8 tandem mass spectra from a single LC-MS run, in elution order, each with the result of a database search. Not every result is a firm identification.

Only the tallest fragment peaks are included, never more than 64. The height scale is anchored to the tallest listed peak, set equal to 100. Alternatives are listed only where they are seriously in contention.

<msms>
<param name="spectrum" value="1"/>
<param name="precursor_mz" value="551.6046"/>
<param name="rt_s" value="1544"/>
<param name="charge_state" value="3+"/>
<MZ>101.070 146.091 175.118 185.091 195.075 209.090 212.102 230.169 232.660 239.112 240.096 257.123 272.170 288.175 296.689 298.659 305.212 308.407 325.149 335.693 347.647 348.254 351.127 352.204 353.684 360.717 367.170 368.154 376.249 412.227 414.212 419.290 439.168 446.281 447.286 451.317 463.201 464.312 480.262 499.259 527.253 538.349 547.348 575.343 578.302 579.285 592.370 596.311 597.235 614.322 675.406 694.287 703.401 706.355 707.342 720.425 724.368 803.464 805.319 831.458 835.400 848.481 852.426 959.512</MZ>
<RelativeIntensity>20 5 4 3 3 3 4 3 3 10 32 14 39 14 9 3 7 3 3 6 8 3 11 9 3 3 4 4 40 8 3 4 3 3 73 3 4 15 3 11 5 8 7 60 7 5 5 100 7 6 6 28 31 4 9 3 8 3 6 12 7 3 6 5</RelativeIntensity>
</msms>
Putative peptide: (tmtpro)-AAQQQQPSAS(ph)PR (0.99)
Precursor error: -5.1 ppm
Matched intensity: 70%
Bond coverage: 10 of 11
Fragment matches:
imm Q	101.07
y1	175.12
int. PS	185.09
int. QQ	257.12
y2	272.17
y6-98^2+	298.66
cleaved tag	305.21
y6^2+	347.65
a1	348.25
b1	376.25
y4-98	412.23
a2	419.29
y3	439.17
b2	447.29
y5-98	499.26
a3	547.35
b3	575.34
y6-98	596.31
y5	597.24
a4	675.41
y6	694.29
b4	703.40
y7-98	724.37
a5	803.46
y7-17	805.32
b5	831.46
y8-98	852.43
b6	959.51

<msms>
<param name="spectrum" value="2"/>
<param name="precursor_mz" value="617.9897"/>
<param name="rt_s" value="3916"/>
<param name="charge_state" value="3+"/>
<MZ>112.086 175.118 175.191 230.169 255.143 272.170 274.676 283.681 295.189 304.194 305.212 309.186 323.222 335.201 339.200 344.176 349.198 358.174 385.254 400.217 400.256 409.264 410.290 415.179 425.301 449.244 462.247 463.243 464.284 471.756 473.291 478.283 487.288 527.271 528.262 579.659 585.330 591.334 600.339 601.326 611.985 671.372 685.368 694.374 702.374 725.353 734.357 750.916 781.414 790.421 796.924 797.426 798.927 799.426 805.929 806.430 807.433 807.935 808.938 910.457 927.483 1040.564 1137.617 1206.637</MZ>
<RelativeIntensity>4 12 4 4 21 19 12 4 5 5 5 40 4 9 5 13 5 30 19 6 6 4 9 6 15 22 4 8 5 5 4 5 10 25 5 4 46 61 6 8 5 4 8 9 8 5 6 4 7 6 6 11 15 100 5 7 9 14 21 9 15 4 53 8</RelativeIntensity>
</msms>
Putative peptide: (tmtpro)-SRS(ph)PLQPTSEIPR (0.99)
Precursor error: -5.6 ppm
Matched intensity: 61%
Bond coverage: 10 of 12
Fragment matches:
imm R-17	112.09
y1	175.12
y2-17	255.14
y2	272.17
b2^2+	274.68
cleaved tag	305.21
b3-98^2+	309.19
int. PLQ	339.20
b3^2+	358.17
y3	385.25
y7^2+	400.22
int. PTSE	415.18
b5^2+	463.24
b6-98^2+	478.28
b6^2+	527.27
int. PTSEI	528.26
prec-98^3+	585.33
y5	601.33
prec-18^3+	611.99
b10-98^2+	685.37
y6	702.37
b10-18^2+	725.35
b10^2+	734.36
y7-18	781.41
y7	799.43
y8-17	910.46
y8	927.48
y9	1040.56
y10	1137.62
y11-98	1206.64

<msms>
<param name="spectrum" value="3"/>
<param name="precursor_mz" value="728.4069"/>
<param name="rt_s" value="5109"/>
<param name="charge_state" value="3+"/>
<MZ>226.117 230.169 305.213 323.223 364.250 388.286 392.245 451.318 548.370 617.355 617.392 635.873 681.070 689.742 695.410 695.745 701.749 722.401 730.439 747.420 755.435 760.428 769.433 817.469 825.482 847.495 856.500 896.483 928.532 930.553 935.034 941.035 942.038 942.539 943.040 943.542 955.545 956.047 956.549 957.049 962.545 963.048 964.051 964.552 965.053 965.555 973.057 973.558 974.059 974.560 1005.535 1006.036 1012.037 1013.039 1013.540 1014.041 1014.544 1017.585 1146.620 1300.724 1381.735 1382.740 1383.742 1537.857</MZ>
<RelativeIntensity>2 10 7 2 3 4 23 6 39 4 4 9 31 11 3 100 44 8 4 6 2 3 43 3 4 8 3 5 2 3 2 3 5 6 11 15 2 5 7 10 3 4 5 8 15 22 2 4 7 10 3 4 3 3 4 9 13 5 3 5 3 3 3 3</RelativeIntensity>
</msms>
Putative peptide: (tmtpro)-SPQLSLSPRPTS(ph)PK(tmtpro) (0.95)
Precursor error: -0.9 ppm
Matched intensity: 46%
Bond coverage: 9 of 13
Fragment matches:
int. PQ	226.12
cleaved tag	305.21
a1	364.25
b1	392.25
y1	451.32
y2	548.37
b3	617.36
y3-98	617.39
b9^2+	635.87
prec-98^3+	695.75
prec-18^3+	722.40
b4	730.44
b12-98^2+	769.43
b5	817.47
y13-98^2+	847.50
y13^2+	896.48
b6	930.55
b7	1017.59
b12-98	1537.86

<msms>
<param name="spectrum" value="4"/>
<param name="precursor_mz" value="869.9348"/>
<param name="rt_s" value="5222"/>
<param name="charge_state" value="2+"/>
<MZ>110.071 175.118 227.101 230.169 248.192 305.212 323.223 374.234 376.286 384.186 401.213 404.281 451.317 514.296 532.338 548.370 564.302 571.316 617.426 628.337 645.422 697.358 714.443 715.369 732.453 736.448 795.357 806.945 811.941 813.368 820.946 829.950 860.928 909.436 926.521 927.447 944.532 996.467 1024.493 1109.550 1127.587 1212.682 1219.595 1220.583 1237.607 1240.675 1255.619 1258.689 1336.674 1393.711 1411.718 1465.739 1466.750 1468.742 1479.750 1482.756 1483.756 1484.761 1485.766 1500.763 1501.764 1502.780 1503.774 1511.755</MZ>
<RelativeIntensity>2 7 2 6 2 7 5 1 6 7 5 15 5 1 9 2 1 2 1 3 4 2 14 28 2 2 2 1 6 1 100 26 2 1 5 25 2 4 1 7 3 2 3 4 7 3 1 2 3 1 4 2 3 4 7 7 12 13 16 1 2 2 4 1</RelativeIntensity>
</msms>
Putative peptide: (tmtpro)-VQIS(ph)PDSGGLPER (0.99)
Precursor error: -4.2 ppm
Matched intensity: 63%
Bond coverage: 10 of 12
Fragment matches:
y1	175.12
int. PE	227.10
cleaved tag	305.21
a1	376.29
y3-17	384.19
y3	401.21
b1	404.28
y4	514.30
b2	532.34
y5	571.32
a3	617.43
y6	628.34
b3	645.42
y7-18	697.36
b4-98	714.44
y7	715.37
y8-17	813.37
prec-98^2+	820.95
prec-18^2+	860.93
y9-18	909.44
b6-98	926.52
y9	927.45
y10-98	996.47
b6	1024.49
y11-98	1109.55
b9-98	1127.59
y12-98	1237.61
b10-98	1240.68

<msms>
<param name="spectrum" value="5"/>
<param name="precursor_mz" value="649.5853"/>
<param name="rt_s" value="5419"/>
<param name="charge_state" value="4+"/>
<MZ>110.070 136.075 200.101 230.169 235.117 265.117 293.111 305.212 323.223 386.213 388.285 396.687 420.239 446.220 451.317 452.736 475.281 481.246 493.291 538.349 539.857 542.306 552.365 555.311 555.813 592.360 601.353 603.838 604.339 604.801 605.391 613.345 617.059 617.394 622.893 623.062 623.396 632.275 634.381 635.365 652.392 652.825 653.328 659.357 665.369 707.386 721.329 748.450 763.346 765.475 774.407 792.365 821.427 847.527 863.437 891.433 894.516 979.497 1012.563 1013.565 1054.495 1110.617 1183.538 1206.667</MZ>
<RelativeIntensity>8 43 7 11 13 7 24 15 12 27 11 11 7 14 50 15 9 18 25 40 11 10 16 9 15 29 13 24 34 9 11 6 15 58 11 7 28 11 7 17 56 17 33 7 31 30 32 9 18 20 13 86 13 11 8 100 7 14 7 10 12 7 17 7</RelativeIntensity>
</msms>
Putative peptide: (tmtpro)-STVDNTGLAQPPPHIPVT(ph)PNR (0.95)
Precursor error: -2.2 ppm
Matched intensity: 26%
Bond coverage: 8 of 20
Fragment matches:
imm H	110.07
cleaved tag	305.21
y3	386.21
b2-18	475.28
b2	493.29
int. PPPHI	542.31
y10-98^2+	555.31
b3	592.36
y11-98^2+	603.84
y11-98^2+ M+1	604.34
y11^2+	652.83
y6-98	665.37
b4	707.39
y6	763.35
b5	821.43
b7	979.50
y9-98	1012.56
y11-98	1206.67

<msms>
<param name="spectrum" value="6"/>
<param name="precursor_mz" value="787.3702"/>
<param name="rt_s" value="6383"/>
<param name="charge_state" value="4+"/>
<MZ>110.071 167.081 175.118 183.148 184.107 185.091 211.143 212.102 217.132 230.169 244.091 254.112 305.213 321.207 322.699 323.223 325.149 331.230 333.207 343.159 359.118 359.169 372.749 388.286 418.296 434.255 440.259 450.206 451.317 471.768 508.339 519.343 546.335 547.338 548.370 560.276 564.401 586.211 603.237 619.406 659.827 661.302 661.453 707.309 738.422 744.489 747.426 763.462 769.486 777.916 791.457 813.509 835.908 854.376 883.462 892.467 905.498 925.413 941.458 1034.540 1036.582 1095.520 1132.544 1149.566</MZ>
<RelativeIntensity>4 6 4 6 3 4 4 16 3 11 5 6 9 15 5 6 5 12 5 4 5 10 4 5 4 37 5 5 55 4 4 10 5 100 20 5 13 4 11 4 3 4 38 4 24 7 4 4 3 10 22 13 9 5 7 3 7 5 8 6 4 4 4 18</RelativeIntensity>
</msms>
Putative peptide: (tmtpro)-EIPFNEDPNPNTHSS(ph)GPST(ph)PLK(tmtpro) (0.30); (tmtpro)-EIPFNEDPNPNTHS(ph)SGPST(ph)PLK(tmtpro) (0.25); (tmtpro)-EIPFNEDPNPNTHSSGPS(ph)T(ph)PLK(tmtpro) (0.20); (tmtpro)-EIPFNEDPNPNT(ph)HSSGPST(ph)PLK(tmtpro) (0.10)
Fragment matches under the best match:
imm H	110.07
int. PS-18	167.08
int. IP-28	183.15
int. PN-28	184.11
int. PS	185.09
int. IP	211.14
int. PN	212.10
int. NE	244.09
cleaved tag	305.21
y3^2+	331.23
int. NED	359.12
int. PFN	359.17
y4-98^2+	372.75
b1	434.26
int. PNTH	450.21
y1	451.32
a2	519.34
b2	547.34
y2	564.40
int. PFNED	603.24
int. PNPNTH	661.30
y3	661.45
y4-98	744.49
a4	763.46
b4	791.46
b5	905.50
b6	1034.54
b7-17	1132.54
b7	1149.57

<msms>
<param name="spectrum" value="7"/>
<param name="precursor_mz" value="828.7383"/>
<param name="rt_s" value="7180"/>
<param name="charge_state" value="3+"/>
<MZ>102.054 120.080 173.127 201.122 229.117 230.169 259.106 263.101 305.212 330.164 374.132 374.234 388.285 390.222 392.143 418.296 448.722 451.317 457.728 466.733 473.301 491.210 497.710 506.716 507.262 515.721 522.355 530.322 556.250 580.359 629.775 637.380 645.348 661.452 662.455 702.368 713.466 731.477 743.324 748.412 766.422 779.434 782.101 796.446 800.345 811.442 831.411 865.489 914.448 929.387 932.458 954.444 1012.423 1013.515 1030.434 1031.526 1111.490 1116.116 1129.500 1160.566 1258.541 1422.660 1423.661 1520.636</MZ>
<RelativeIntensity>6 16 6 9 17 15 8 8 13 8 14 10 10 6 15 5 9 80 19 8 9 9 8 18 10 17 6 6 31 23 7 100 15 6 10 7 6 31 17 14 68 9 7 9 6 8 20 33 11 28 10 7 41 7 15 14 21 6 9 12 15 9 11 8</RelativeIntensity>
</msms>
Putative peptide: (tmtpro)-S(ph)VGDGETVEFDVVEGEK(tmtpro) (0.98)
Precursor error: -1.4 ppm
Matched intensity: 70%
Bond coverage: 12 of 16
Fragment matches:
imm E	102.05
imm F	120.08
int. TV-28	173.13
int. TV	201.12
int. VE	229.12
int. FD	263.10
cleaved tag	305.21
int. ETV	330.16
int. EFD-18	374.13
int. EFD	392.14
y1	451.32
b2-98	473.30
int. VEFD	491.21
b3-98	530.32
y2	580.36
y3	637.38
b4-98	645.35
b5-98	702.37
b4	743.32
y4-18	748.41
y4	766.42
b5	800.35
b6-98	831.41
y5	865.49
b6	929.39
b7-98	932.46
b7-18	1012.42
b7	1030.43
b8-98	1031.53
b8-18	1111.49
b8	1129.50
b9-98	1160.57
b9	1258.54
b11-98	1422.66
b11-98 M+1	1423.66
b11	1520.64

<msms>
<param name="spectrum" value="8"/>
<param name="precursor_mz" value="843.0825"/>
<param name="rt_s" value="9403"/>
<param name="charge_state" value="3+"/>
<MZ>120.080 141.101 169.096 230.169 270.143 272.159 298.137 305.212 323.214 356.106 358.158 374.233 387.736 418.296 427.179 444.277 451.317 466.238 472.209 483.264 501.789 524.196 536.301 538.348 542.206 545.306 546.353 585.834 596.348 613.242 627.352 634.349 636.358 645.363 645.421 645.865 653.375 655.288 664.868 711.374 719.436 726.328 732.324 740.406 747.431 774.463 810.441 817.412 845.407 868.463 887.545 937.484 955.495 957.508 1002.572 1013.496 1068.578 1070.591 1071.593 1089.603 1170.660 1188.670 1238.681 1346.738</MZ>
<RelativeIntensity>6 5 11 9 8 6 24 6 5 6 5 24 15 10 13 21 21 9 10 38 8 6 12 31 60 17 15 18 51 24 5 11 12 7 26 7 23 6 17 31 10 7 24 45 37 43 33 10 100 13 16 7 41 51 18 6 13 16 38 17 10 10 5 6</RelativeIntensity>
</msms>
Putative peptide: (tmtpro)-S(ph)PYLPAEEDALFVDLPGGPR (0.99)
Precursor error: -4.4 ppm
Matched intensity: 46%
Bond coverage: 10 of 19
Fragment matches:
imm F	120.08
int. PAE	298.14
cleaved tag	305.21
int. PAEE	427.18
y5-17	466.24
b1	472.21
y5	483.26
int. PAEED	542.21
y6	596.35
int. PAEEDA	613.24
b3-98	634.35
y7	711.37
b3	732.32
b4-98	747.43
y8	810.44
a4	817.41
b4	845.41
y9	957.51
b6	1013.50
y10	1070.59

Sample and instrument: Sample details: fraction: 7. For digestion, trypsin was used. Fragmentation | HCD.